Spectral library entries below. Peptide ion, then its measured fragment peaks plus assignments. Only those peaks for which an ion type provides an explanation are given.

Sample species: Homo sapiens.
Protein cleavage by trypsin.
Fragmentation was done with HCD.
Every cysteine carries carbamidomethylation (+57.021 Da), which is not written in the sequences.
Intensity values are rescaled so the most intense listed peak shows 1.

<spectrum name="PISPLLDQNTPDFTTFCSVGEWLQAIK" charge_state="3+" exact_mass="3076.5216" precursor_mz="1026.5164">
<mass_to_charge>159.092 167.081 171.112 181.097 183.149 185.092 187.107 199.107 211.144 213.086 242.150 249.122 260.197 280.165 298.175 313.186 331.234 360.154 373.148 439.254 442.265 459.291 508.310 572.380 603.393 621.394 736.422 758.458 944.523 1043.580 1079.570 1290.637 1291.652</mass_to_charge>
<rel_int>0.44 0.14 0.13 0.14 0.91 0.35 0.11 0.09 0.57 0.63 0.10 0.12 0.14 0.22 1.00 0.13 0.39 0.18 0.17 0.43 0.17 0.38 0.19 0.22 0.14 0.21 0.39 0.42 0.91 0.17 0.56 0.14 0.54</rel_int>
<ion>"immonium W" "int. SP-H2O" "int. TP-CO" "int. TP-H2O" "a2" "int. SP" "int. SV" "int. TP" "b2" "int. PD" "int. LQ" "int. FT" "y2" "b3-H2O" "b3" "int. LQA" "y3" "int. PDF" "int. GEW" "int. PLLD" "y4-NH3" "y4" "b5" "y5" "b6-H2O" "b6" "b7" "y6" "y8" "y9" "b10" "y11" "b12"</ion>
</spectrum>
Match probability: 99%

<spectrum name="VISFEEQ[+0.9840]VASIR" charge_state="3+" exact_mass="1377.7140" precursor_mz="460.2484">
<mass_to_charge>120.081 173.129 175.120 183.113 185.166 201.124 207.114 213.161 235.109 241.083 249.124 259.093 271.178 277.120 288.204 300.193 364.152 375.237 429.249 446.273 545.342 576.307 674.388 803.431 932.477</mass_to_charge>
<rel_int>0.15 0.03 0.17 0.02 0.22 0.09 0.31 0.12 0.15 0.14 0.03 0.05 0.02 0.03 0.05 0.03 0.10 0.41 0.05 1.00 0.32 0.04 0.13 0.10 0.10</rel_int>
<ion>"immonium F" "int. IS-CO" "y1" "int. IS-H2O" "a2" "int. IS" "int. SF-CO" "b2" "int. SF" "int. EE-H2O" "int. FE-CO" "int. EE" "y2-NH3" "int. FE" "y2" "b3" "int. SFE" "y3" "b4-H2O" "y4" "y5" "b5" "y6" "y7" "y8"</ion>
</spectrum>
Match probability: 99%